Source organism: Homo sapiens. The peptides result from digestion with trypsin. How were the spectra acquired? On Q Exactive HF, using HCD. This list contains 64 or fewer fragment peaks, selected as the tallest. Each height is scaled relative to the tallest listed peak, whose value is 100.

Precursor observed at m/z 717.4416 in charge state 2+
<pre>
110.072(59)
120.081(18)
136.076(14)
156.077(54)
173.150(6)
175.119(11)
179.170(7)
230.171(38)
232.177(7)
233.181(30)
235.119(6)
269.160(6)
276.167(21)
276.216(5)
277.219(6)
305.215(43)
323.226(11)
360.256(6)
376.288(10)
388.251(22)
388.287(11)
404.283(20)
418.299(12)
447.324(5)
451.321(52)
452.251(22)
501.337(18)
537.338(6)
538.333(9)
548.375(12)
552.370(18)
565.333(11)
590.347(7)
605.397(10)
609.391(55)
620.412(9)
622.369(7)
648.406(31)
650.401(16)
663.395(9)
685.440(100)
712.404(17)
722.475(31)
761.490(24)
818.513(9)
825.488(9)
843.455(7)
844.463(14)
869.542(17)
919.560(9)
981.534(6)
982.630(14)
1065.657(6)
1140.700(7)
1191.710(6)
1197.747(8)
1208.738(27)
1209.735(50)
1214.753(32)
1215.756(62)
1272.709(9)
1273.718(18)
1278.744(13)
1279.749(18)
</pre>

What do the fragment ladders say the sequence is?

Precursor m/z = 717.4416, charge = 2+, neutral mass = 1432.869 Da.

In the y series, reading runs from the C-terminus and begins at water plus a proton (19.018):
y1 451.321: +432.303 = K(+304.21)
y2 552.370: +101.049 = T
y3 609.391: +57.021 = G
y4 722.475: +113.084 = L/I
y5 869.542: +147.067 = F
y6 982.630: +113.088 = L/I
Beyond the last y ion, up to the whole peptide (MH+): 451.25 = M(+15.99) with the terminal +304.21

Stepping through the b ions from the N-terminus, beginning from a proton (1.007):
b1 452.251: +451.244 = M(+15.99) with the terminal +304.21
b2 565.333: +113.082 = L/I
b3 712.404: +147.071 = F
b4 825.488: +113.084 = L/I
The last b ion falls 590.38 short of MH+ minus water, which corresponds to an unread stretch

Matched to (tmtpro)-M(ox)LFLGTK(tmtpro), 1432.861 Da calc. Note that the steps do not separate L from I.

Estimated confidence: 0.99
Peak annotations: {"451.321": "y1", "552.370": "y2", "609.391": "y3", "722.475": "y4", "869.542": "y5", "982.630": "y6", "452.251": "b1", "565.333": "b2", "712.404": "b3", "825.488": "b4", "501.337": "b2-CH4SO", "648.406": "b3-CH4SO", "761.490": "b4-CH4SO", "818.513": "b5-CH4SO", "919.560": "b6-CH4SO", "537.338": "a2", "685.440": "precursor-CH4SO²⁺", "120.081": "immonium F", "305.215": "cleaved tag"}